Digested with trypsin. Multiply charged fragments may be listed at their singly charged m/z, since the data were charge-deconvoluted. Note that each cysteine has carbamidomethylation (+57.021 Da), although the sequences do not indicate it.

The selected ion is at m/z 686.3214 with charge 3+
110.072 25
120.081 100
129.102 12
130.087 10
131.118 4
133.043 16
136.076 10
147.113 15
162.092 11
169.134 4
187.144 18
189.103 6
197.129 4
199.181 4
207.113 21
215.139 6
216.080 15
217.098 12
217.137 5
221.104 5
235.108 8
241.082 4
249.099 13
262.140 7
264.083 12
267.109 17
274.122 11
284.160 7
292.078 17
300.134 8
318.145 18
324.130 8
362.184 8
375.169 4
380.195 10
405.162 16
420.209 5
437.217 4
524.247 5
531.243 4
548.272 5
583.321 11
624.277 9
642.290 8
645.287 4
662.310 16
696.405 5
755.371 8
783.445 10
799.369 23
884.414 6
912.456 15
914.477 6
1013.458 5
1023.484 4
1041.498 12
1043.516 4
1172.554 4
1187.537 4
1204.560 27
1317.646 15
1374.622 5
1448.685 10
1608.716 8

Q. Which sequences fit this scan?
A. FSTLCMLYELHNQGTDK 99%

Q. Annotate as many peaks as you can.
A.
m/z 110.072: imm H
m/z 120.081: imm F
m/z 129.102: y1-18
m/z 130.087: y1-17
m/z 133.043: imm C(cam)
m/z 136.076: imm Y
m/z 147.113: y1
m/z 187.144: int. TL-28
m/z 197.129: int. TL-18
m/z 207.113: a2
m/z 215.139: int. TL
m/z 217.098: b2-18
m/z 235.108: b2
m/z 262.140: y2
m/z 264.083: int. CM-28
m/z 274.122: int. LC
m/z 292.078: int. CM
m/z 318.145: b3-18
m/z 362.184: int. ELH-18
m/z 375.169: int. TLC
m/z 380.195: int. ELH
m/z 405.162: int. LCM
m/z 420.209: y4
m/z 531.243: y5-17
m/z 548.272: y5
m/z 645.287: y6-17
m/z 662.310: y6
m/z 799.369: y7
m/z 912.456: y8
m/z 1023.484: y9-18
m/z 1041.498: y9
m/z 1187.537: y10-17
m/z 1204.560: y10
m/z 1317.646: y11
m/z 1448.685: y12
m/z 1608.716: y13

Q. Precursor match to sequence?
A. The m/z should be 686.3204 in theory, so the error is +1.4 ppm.

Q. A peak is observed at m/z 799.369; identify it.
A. m/z 799.369 is identified as y7, representing the last 7 residues (HNQGTDK), charge 1+.

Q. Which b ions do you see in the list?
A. b2.